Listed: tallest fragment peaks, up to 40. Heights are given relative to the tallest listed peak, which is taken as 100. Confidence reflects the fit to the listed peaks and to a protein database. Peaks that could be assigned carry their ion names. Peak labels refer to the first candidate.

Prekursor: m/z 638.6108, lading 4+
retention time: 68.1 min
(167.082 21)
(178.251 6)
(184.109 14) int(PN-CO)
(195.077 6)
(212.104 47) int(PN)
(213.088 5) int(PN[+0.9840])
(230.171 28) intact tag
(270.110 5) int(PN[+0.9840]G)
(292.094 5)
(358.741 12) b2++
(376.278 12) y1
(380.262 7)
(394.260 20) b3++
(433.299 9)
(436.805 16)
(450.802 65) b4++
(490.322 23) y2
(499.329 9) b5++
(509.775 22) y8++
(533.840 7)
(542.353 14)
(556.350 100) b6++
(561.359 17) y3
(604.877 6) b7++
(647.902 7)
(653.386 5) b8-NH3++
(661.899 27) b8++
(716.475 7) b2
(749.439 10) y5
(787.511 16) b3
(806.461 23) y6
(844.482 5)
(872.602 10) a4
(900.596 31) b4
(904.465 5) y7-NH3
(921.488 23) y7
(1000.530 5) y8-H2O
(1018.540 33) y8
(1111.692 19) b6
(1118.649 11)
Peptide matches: {"[+229.1629]-K[+229.1629]EALPNPNPNPN[+0.9840]GSTANK[+229.1629]": 0.99}
Mods: a TMT 6/10/11-plex tag on the N-terminus, a TMT 6/10/11-plex tag on K1, deamidation on N12 and a TMT 6/10/11-plex tag on K18
Monoisotopic mass: 2550.4011 Da
Precursor error: +5.1 ppm
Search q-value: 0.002
Source protein: Polyribonucleotide nucleotidyltransferase (pnp, B8FR00)
Protein's organism: Desulfitobacterium hafniense

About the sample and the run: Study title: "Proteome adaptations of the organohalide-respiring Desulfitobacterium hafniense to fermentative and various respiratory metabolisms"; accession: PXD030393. The sample derives from Desulfitobacterium hafniense DCB-2. Conditions of this sample: strain: DCB-2; material: cells; extract: OFF-Gel peptide fraction; fraction: 06. Enzyme: trypsin. Data were collected with HCD fragmentation on Orbitrap Fusion Lumos.